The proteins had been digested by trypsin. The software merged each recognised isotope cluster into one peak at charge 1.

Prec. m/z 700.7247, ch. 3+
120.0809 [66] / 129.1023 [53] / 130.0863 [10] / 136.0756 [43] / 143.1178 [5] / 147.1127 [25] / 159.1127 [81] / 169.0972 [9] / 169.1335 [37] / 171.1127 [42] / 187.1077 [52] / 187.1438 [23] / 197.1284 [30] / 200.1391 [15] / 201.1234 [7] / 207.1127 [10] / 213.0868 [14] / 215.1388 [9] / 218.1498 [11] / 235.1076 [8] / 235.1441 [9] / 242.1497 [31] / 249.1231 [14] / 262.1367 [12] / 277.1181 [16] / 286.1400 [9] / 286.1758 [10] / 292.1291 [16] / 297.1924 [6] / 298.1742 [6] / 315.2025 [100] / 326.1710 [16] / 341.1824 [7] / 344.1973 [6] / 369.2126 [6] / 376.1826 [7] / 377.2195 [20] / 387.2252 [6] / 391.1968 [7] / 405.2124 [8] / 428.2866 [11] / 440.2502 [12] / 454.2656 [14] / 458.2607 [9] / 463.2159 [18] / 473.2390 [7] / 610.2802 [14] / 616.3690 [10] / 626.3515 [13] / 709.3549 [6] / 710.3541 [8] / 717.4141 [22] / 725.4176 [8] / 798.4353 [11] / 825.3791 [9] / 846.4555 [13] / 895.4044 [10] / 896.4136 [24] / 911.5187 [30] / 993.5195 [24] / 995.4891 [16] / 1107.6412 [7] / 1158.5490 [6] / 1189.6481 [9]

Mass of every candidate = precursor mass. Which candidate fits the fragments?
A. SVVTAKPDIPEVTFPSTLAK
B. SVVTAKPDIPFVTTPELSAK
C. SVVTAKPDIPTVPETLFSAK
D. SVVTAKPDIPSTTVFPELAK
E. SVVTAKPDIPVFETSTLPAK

(E)

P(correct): 99%
Fragment annotation: {"Imm-F": 120.0809, "y1-H2O": 129.1023, "y1-NH3": 130.0863, "y1": 147.1127, "a2": 159.1127, "b2-H2O": 169.0972, "PV-CO internal": 169.1335, "b2": 187.1077, "TL-CO internal": 187.1438, "PV internal": 197.1284, "y2-H2O": 200.1391, "y2-NH3": 201.1234, "PD internal": 213.0868, "TL internal": 215.1388, "y2": 218.1498, "FE-CO internal": 249.1231, "FE internal": 277.1181, "b3": 286.1758, "y3-H2O": 297.1924, "y3-NH3": 298.1742, "y3": 315.2025, "PDI internal": 326.1710, "KPD internal": 341.1824, "PVF internal": 344.1973, "b4-H2O": 369.2126, "VFE internal": 376.1826, "b4": 387.2252, "y4": 428.2866, "b5-H2O": 440.2502, "KPDI internal": 454.2656, "b5": 458.2607, "PVFE internal": 473.2390, "y6": 616.3690, "y7": 717.4141, "b8": 798.4353, "y8": 846.4555, "b9": 911.5187, "y9": 993.5195, "b11": 1107.6412, "y11": 1189.6481}